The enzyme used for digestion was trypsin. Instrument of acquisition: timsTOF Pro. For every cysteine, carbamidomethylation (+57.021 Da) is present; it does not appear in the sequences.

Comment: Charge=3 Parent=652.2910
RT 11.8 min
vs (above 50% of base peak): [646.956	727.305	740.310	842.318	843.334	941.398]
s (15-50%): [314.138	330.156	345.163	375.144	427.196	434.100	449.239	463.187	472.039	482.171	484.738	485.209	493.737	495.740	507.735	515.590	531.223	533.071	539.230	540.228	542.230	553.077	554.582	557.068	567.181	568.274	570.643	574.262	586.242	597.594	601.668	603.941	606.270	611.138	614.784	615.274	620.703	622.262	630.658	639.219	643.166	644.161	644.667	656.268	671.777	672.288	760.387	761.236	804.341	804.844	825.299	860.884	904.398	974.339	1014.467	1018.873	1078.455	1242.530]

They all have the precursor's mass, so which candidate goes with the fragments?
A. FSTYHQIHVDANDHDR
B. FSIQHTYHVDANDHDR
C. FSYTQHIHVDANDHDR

Candidate B. b and y ions that find a matching peak: 10 for A, 12 for B and 10 for C.

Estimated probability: 99%
Fragment assignments: 427.196: y3 | 507.735: b8 2+ | 539.230: int HTYH | 542.230: y4 | 606.270: b10-NH3 2+ | 614.784: b10 2+ | 656.268: y5 | 727.305: y6 | 740.310: y12 2+ | 804.341: y13 2+ | 804.844: y13 2+ iso1 | 825.299: y7-NH3 | 860.884: y14 2+ | 904.398: y15 2+ | 941.398: y8 | 1014.467: b8 | 1078.455: y9